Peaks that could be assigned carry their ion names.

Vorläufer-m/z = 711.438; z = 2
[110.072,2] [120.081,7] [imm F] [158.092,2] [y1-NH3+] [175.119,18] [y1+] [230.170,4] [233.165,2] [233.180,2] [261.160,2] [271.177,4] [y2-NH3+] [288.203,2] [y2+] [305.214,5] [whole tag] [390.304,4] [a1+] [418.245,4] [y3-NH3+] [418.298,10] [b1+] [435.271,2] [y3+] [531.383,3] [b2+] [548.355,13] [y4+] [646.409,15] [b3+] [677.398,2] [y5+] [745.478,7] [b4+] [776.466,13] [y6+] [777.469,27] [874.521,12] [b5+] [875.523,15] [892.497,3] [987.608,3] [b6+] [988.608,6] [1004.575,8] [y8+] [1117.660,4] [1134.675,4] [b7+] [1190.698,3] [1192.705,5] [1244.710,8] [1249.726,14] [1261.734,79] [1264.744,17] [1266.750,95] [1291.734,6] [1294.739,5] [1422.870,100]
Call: [TMTpro]-LLDVEIFLR [confident, 99%]
PTMs: a TMTpro tag on the N-terminus
Formula: C61[13C]7H113N13[15N]2O17
Monoisotopic mass: 1420.8614 Da
Bond coverage: 8 of 8
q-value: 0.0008
Taxon: Python bivittatus
Neutral mass: 1420.861 Da
Stretches of unproven order: none

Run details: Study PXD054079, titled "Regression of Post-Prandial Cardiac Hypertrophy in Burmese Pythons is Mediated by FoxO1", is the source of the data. Organism: Python bivittatus. The study asks how post-prandial cardiac hypertrophy in Burmese pythons regresses during fasting after a meal. Python ventricular tissue from several feeding timepoints (2 pythons per timepoint, 2 preparations per ventricle) was profiled by TMT-based proteomics alongside transcriptomics, and FoxO1 function was tested in cultured cardiomyocytes treated with post-fed python plasma. Sample conditions: material: heart ventricle tissue; mixed: pooled feeding timepoints (TMT multiplex). The proteins underwent trypsin digestion. The peptides were measured on Q Exactive HF-X. Fragments with a clear isotope pattern were recalculated as singly charged ions.